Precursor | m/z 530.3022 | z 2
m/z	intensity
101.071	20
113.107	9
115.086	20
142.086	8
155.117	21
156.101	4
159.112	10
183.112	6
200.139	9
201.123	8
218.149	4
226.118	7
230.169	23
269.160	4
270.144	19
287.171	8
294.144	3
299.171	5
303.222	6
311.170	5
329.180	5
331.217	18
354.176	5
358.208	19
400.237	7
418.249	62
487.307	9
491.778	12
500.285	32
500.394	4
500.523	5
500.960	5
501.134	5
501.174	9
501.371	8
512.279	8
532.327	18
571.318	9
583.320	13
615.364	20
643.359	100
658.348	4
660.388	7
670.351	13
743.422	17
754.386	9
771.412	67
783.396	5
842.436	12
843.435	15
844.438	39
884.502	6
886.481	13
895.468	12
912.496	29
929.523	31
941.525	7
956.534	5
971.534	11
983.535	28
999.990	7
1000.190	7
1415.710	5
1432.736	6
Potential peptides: not identified

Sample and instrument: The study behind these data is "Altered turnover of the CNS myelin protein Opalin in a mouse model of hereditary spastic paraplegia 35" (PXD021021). The sample derives from Mus musculus. Recorded for this sample: material: brain myelin; mixed conditions: wild type and FA2H knockout at 6, 13 and 17 months. Protein digestion was performed with trypsin. Instrument used: LTQ Orbitrap Velos. Where isotope peaks gave a fragment's charge, it was converted to its singly charged m/z.